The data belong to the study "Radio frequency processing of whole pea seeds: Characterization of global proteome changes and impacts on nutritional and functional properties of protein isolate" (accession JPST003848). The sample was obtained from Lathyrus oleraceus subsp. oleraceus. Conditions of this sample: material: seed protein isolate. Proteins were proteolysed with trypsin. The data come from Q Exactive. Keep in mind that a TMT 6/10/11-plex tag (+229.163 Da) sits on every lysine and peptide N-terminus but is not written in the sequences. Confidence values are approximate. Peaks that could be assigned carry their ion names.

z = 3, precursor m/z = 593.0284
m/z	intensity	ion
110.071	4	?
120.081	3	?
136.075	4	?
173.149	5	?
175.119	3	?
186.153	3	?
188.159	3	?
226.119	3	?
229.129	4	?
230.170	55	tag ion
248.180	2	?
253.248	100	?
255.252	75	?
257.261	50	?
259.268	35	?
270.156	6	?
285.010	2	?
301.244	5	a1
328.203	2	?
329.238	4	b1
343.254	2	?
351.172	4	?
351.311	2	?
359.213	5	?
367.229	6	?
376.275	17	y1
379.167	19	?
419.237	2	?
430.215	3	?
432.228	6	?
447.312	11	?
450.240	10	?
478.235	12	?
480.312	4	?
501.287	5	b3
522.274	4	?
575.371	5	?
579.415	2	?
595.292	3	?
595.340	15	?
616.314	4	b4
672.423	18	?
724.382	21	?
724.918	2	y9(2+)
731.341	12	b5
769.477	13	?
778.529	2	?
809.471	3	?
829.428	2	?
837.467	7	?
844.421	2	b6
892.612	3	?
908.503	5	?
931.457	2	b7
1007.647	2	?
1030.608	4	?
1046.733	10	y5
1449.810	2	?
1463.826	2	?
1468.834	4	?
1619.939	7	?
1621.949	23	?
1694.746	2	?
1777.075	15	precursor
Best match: VGDDDLSLKK [0.90]
Modifications: only the fixed ones; Calculated monoisotopic mass: 1776.0601 Da; Mass error: +1.8 ppm; Matched intensity: 20%; Protein's organism: Pisum sativum; Precursor neutral mass: 1776.063 Da; Stretches of unproven order: G2-D3, L8-K9